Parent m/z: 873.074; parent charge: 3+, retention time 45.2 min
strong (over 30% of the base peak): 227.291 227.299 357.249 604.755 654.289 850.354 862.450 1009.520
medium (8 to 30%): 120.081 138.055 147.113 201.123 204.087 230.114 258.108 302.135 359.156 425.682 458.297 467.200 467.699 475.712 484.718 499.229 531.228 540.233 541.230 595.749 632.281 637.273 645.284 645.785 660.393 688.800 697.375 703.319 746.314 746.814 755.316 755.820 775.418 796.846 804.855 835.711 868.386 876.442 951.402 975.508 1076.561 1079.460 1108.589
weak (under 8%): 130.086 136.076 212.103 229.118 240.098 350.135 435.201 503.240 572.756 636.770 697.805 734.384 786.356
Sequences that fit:
1. ARM[+15.9949]QEAM[+15.9949]TQEVSDVFSDTTTPIK - 0.99
Theoretical neutral mass: 2616.2047 Da
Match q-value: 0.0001
From protein: Vinculin (VCL, P18206)
Organism: Homo sapiens
Measured neutral mass: 2616.200 Da
Marked peaks:
ion	m/z
y9	1009.520
b10^2	604.755
y3	357.249
y8	862.450
b7	850.354
b11^2	654.289
b13^2 13C	755.820
b6	703.319
y10	1108.589
b10-18^2	595.749
y7	775.418
b5	632.281
b13^2	755.316
b9^2	540.233
y1	147.113
b9-18^2	531.228
b9	1079.460
b8	951.402
immonium F	120.081
y4	458.297
internal-TQ	230.114
b11-18^2 13C	645.785
internal-EV-28	201.123
b11-18^2	645.284
y6	660.393
b8-18^2 13C	467.699
b8-18^2	467.200
b7^2	425.682
b14^2	804.855
internal-QE	258.108
internal-TQE	359.156
b13-18^2	746.314
internal-VSD	302.135
b12-18^2	688.800
internal-TQ-18	212.103
b7-64	786.356
internal-EV	229.118
y1-17	130.086
internal-QE-18	240.098
b4	503.240
b12^2	697.805
internal-FSD	350.135

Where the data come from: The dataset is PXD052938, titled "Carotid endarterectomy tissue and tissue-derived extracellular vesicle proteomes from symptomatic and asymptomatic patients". The sample was obtained from Homo sapiens. Digestion enzyme: trypsin. Spectra were recorded on Orbitrap Exploris 480 using HCD fragmentation.